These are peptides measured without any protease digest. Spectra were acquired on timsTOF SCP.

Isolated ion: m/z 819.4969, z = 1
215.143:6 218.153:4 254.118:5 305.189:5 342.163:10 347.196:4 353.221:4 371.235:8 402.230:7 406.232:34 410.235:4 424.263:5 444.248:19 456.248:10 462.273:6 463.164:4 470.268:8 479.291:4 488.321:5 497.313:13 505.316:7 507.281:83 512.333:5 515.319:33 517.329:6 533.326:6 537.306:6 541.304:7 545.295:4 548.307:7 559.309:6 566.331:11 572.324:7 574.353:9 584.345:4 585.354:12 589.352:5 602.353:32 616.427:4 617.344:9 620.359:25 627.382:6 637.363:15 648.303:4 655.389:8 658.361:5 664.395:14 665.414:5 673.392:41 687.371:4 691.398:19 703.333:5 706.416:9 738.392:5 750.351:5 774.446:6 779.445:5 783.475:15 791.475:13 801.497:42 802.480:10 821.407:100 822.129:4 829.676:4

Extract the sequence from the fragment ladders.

Neutral mass 818.490 Da (precursor m/z 819.4969, 1+).

y series, C-terminal residue first, counted from water plus a proton (19.018):
y2 218.153: +199.135 = maybe A + K; order not shown
y3 305.189: +87.036 = S
y4 406.232: +101.043 = T
y5 507.281: +101.049 = T
y6 620.359: +113.078 = L/I
From the end of the y ladder to the whole peptide (MH+): 199.14 = maybe A + K; order not shown

b series, read from the N-terminus, beginning at a proton (1.007):
b? 515.319: +514.312 = a stretch of undetermined residues
b? 602.353: +87.034 = S
b? 673.392: +71.039 = A
Remaining mass between the last b ion and MH+ - H2O: 128.09 = K

Partial sequence: [199.14]LTTSAK. Leu and Ile weigh the same, so both are written L.

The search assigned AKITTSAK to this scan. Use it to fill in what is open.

- AK: calculated 199.132, observed 199.14
The whole peptide comes to 818.486 Da, against 818.490 measured.

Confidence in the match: 0.99
Assignments:
internal IT	215.143
y2	218.153
y3	305.189
y4	406.232
b5-H2O	497.313
y5	507.281
b5	515.319
a6	574.353
b6-H2O	584.345
b6	602.353
y6	620.359
b7-H2O	655.389
b7	673.392
prec-H2O	801.497
prec-NH3	802.480